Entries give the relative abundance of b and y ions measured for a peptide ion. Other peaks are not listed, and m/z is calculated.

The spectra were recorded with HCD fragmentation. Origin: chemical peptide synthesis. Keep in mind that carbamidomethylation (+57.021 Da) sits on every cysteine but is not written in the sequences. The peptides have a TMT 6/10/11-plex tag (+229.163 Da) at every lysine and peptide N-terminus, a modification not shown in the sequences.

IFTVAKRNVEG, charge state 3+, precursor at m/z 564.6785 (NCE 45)
343.254 999 b1
490.323 639 b2
551.333 90 y8++
559.871 270 b6++
574.294 150 y5
591.370 839 b3
601.856 80 y9++
675.391 380 y10++
690.439 330 b4
761.476 240 b5
931.552 60 y6
1002.589 100 y7
1101.658 80 y8
1202.705 60 y9
1349.774 90 y10

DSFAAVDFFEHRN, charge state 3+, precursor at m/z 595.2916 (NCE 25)
133.061 10 y1
213.614 140 y3++
278.135 60 y4++
289.162 200 y2
345.197 20 b1
351.670 240 y5++
425.204 649 y6++
426.221 420 y3
432.229 30 b2
482.717 420 y7++
532.251 270 y8++
555.263 490 y4
567.770 120 y9++
579.298 210 b3
603.289 30 y10++
650.335 609 b4
702.332 450 y5
721.372 999 b5
748.356 60 b11++
820.440 140 b6
849.400 210 y6
935.467 420 b7
964.427 380 y7
1063.496 40 y8
1082.536 80 b8
1134.533 10 y9
1358.647 10 b10

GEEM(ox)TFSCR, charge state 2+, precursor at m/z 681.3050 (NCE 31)
175.119 999 y1
287.192 137 b1
335.150 116 y2
416.234 831 b2
422.182 326 y3
545.277 904 b3
569.250 820 y4
670.298 442 y5
692.312 305 b4
793.360 505 b5
817.333 326 y6
940.428 831 b6
946.376 400 y7
1027.460 610 b7
1187.491 315 b8

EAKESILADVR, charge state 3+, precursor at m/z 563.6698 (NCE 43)
175.119 290 y1
274.187 999 y2
359.213 70 b1
394.258 20 b3++
430.250 30 b2
458.779 70 b4++
502.295 180 b5++
558.837 100 b6++
573.336 10 y5
615.379 60 b7++
630.380 20 y9++
650.897 20 b8++
708.411 90 b9++
773.452 20 y7

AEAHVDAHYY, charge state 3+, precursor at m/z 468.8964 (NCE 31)
182.081 110 y1
301.207 50 b1
319.677 350 b4++
345.145 170 y2
369.211 60 b5++
426.724 999 b6++
430.250 360 b2
452.701 30 y7++
462.243 649 b7++
482.203 60 y3
488.220 20 y8++
501.287 699 b3
530.772 290 b8++
553.241 30 y4
612.304 10 b9++
638.346 270 b4
668.267 80 y5
737.414 110 b5
767.336 90 y6
852.441 400 b6
923.478 539 b7

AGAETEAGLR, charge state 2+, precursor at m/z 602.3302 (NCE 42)
175.119 999 y1
288.203 60 y2
301.207 290 b1
345.224 100 y3
358.229 180 b2
416.262 719 y4
429.266 260 b3
545.304 50 y5
558.308 440 b4
646.352 230 y6
659.356 260 b5
775.394 40 y7
788.399 370 b6
846.432 40 y8
859.436 160 b7
903.453 160 y9
916.457 280 b8

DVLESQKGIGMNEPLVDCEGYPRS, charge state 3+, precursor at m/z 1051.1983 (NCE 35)
345.197 999 b1
359.204 140 y3
444.266 370 b2
557.350 190 b3
579.289 360 y5
629.874 190 b7++
658.385 410 b8++
686.392 260 b4
714.927 290 b9++
743.438 190 b10++
773.424 120 b5
808.958 110 b11++
865.979 270 b12++
868.362 719 y7
901.483 100 b6
930.500 430 b13++
979.027 100 b14++
983.389 180 y8
1035.569 200 b15++
1142.617 100 b17++
1233.601 110 y20++
1292.594 300 y11
1535.679 110 y13
1723.741 110 y15
1836.825 80 y16

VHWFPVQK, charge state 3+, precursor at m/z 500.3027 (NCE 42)
233.652 60 b2++
326.692 160 b3++
329.239 420 b1
350.731 30 y4++
376.276 280 y1
400.226 30 b4++
466.298 999 b2
504.334 440 y2
603.403 200 y3
652.377 110 b3
700.456 240 y4
799.445 30 b4

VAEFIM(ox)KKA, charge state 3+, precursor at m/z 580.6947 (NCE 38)
329.239 999 b1
400.276 384 b2
402.789 277 y3++
447.313 307 y2
476.307 92 y4++
529.318 799 b3
532.849 77 y5++
606.383 154 y6++
647.386 92 b7++
670.904 108 y7++
676.387 538 b4
706.423 338 y8++
789.471 261 b5
804.571 108 y3